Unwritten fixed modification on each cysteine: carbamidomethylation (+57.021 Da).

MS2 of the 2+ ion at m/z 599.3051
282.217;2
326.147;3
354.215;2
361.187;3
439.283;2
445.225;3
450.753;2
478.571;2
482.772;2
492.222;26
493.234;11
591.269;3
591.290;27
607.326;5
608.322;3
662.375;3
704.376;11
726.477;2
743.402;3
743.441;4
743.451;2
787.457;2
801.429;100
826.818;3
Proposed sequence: (pyro)-QWVPLVMEGR, probability 90%
Formula: C55H84N14O14S; Mass error: -4.6 ppm; Explained intensity: 77%; Observed mass: 1196.596 Da
What each peak is: y3 361.187, y4 492.222, y5 591.290, y6 704.376, y7 801.429, y8^2 450.753, b5 607.326

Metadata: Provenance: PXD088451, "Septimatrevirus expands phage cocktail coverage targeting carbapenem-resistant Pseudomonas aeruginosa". Digestion protease: trypsin. The instrument was timsTOF HT.